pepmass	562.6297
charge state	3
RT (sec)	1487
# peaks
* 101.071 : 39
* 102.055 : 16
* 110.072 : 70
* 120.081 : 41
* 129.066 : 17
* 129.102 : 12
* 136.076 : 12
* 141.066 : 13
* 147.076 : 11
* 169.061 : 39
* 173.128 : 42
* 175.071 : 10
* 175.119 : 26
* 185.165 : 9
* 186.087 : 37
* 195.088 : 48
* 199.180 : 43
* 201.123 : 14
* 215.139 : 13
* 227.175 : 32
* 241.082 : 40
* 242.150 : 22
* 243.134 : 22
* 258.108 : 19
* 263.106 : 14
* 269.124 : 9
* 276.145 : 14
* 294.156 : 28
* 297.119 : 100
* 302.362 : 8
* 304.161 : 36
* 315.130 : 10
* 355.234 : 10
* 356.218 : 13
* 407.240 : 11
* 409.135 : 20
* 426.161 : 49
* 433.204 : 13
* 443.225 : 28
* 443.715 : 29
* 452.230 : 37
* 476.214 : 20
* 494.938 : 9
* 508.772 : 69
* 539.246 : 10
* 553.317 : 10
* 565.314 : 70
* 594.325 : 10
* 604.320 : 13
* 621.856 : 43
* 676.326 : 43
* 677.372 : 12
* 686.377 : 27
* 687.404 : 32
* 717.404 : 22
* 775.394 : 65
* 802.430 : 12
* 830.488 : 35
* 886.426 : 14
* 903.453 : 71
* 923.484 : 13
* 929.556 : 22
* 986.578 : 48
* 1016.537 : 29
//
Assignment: EGQELLIQVDKEER
Confidence: firm, 99%
Lower-ranked matches: none in contention
Theoretical neutral mass: 1684.8632 Da | Mass error: +2.4 ppm | Explained intensity: 61% | Cleavages seen: 10 of 13 | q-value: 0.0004 | Observed mass: 1684.867 Da | Order not fixed by the main ion series: E1-Q3, D10-K11
Peak identities:
mz,ion
175.119,y1
304.161,y2
433.204,y3
676.326,y5
775.394,y6
903.453,y7
452.230,y7^2+
1016.537,y8
508.772,y8^2+
565.314,y9^2+
621.856,y10^2+
686.377,y11^2+
315.130,b3
886.426,y7-NH3
443.225,y7-H2O^2+
443.715,y7-NH3^2+
677.372,y11-H2O^2+
169.061,b2-H2O
297.119,b3-H2O
426.161,b4-H2O
539.246,b5-H2O
102.055,a1
186.087,int(GQ)
199.180,int(LL-CO)
215.139,int(EL-CO)
227.175,int(LL)
242.150,int(IQ)
243.134,int(EL)
258.108,int(QE)
355.234,int(LIQ)
356.218,int(ELL)
101.071,imm Q

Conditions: Sample source (organism): Legionella pneumophila. The sample was digested using trypsin. MS/MS on Q Exactive, fragmentation by HCD.